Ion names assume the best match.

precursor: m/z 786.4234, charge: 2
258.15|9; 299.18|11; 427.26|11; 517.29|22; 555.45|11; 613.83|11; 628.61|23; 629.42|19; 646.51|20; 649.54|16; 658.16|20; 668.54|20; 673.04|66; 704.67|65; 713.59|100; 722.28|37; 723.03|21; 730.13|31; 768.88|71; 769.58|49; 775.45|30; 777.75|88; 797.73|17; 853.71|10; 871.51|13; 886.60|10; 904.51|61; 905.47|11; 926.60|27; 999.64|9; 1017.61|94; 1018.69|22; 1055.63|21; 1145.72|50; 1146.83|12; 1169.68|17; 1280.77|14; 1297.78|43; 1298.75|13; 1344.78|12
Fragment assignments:
517.29  y4
646.51  y5
775.45  y6
904.51  y7
1017.61  y8
1145.72  y9
1344.78  y11
673.04  y11²⁺
730.13  y12²⁺
299.18  b3
427.26  b4
555.45  b5
668.54  b6
926.60  b8
1055.63  b9
1169.68  b10
1297.78  b11
649.54  b11²⁺
713.59  b12²⁺
258.15  y2-NH3
886.60  y7-H2O
999.64  y8-H2O
628.61  y10-H2O²⁺
1280.77  b11-NH3
777.75  p-H2O²⁺
905.47  y7 13C
1018.69  y8 13C
1146.83  y9 13C
1298.75  b11 13C
Candidate sequences:
#1 LNAQKLEEENKQK, very high, 99%
Modifications: none | Elemental formula: C66H114N20O24 | Mass error: +0.5 ppm | Share of listed intensity explained: 73% | Bonds covered: 12 of 12 | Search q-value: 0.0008 | Organism: Staphylococcus aureus

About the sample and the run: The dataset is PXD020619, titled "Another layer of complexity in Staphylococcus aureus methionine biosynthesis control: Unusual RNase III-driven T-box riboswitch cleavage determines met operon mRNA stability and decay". The sample analysed here came from Staphylococcus aureus subsp. aureus str. Newman. Sample details: strain: Newman; material: cells; medium: chemically defined medium without methionine; treatment: methionine addition after methionine deprivation; dose: 10 mM methionine. Proteolysis was carried out with trypsin. Low-resolution MS/MS; allow 0.5 m/z on fragment masses.